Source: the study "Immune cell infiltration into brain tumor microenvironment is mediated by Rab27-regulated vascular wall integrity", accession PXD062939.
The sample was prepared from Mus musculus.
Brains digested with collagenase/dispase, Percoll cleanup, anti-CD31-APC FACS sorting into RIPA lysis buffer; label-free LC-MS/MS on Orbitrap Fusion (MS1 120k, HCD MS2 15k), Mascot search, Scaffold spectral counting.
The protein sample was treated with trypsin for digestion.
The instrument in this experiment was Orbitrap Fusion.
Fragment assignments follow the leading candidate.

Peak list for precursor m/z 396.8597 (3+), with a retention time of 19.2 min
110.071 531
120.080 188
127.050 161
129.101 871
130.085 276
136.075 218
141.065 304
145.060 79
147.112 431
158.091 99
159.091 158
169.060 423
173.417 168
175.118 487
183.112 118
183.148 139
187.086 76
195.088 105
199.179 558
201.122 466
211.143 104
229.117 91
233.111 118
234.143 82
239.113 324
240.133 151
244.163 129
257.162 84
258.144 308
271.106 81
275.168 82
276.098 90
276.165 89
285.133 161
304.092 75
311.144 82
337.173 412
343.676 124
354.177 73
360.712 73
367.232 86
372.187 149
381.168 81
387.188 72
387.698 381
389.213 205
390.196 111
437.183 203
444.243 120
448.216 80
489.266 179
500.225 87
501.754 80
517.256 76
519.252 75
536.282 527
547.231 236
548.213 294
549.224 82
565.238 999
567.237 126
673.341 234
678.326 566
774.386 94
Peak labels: y1-H2O = 129.101; imm. H = 110.071; y4 = 536.282; y1 = 147.112; b2-H2O = 169.060; y5++ = 337.173; y6++ = 387.698; y2-NH3 = 258.144; y1-NH3 = 130.085; y5 = 673.341; y3 = 389.213; imm. F = 120.080; y3-NH3 = 372.187; y7++ = 444.243; y6 = 774.386; int THFN = 500.225; y2-H2O = 257.162; y2 = 275.168; y8++ = 501.754; y4-NH3 = 519.252; int GDLT = 387.188
What it could be:
1. EGDLTHFNQK [99%]
Formula: C51H77N15O18; Calculated monoisotopic mass: 1187.5571 Da; Precursor error: +0.1 ppm; Explained intensity: 41%; Bonds covered: 8 of 9; Protein: Xanthine dehydrogenase/oxidase (Xdh, Q00519); Residues whose order the peaks leave open: E1-G2